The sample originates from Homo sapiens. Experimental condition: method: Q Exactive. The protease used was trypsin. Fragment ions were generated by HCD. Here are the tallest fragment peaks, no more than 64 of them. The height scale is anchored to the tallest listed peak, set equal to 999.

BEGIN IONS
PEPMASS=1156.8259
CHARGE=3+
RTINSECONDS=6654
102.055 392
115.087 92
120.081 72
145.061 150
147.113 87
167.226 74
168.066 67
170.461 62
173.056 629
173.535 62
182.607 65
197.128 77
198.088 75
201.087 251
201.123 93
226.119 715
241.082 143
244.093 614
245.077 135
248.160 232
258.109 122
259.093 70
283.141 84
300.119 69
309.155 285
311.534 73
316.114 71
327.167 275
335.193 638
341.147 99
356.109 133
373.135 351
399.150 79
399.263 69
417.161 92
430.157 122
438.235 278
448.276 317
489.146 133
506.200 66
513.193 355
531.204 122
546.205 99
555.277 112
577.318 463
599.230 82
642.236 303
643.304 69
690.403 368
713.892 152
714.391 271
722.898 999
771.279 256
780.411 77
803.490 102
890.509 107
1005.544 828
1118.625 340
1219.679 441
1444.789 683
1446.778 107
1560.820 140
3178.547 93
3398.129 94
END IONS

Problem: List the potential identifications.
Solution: [Carbamyl]-EAEGTEEGGEEEDDEEMDPQTIDSLIELSTK (99%)

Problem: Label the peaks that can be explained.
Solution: {"immonium E": 102.055, "a1": 145.061, "y1": 147.113, "b1": 173.056, "AE internal": 201.087, "SL internal": 201.123, "PQ internal": 226.119, "EE-H2O internal": 241.082, "b2": 244.093, "ED internal": 245.077, "y2": 248.160, "AEG internal": 258.109, "EE internal": 259.093, "PQT-H2O internal": 309.155, "EEG internal": 316.114, "PQT internal": 327.167, "y3": 335.193, "DPQ internal": 341.147, "b3": 373.135, "EGTE internal": 417.161, "b4": 430.157, "y4": 448.276, "EEDD internal": 489.146, "b5-H2O": 513.193, "b5": 531.204, "PQTID internal": 555.277, "y5": 577.318, "b6-H2O": 642.236, "y6": 690.403, "y13-H2O 2+": 713.892, "y13-NH3 2+": 714.391, "y13 2+": 722.898, "b7-H2O": 771.279, "y14 2+": 780.411, "y7": 803.490, "y9": 1005.544, "y10": 1118.625, "y11": 1219.679, "y13": 1444.789}

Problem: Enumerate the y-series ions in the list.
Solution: y1, y2, y3, y4, y5, y6, y7, y9, y10, y11, y13 and y14.

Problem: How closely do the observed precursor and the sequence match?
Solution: From the calculated m/z, 1156.8212, an error of +4.1 ppm follows.

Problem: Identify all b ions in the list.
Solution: b1, b2, b3, b4 and b5.

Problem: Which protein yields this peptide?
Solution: Neurosecretory protein VGF (VGF, O15240), residues 431 to 461.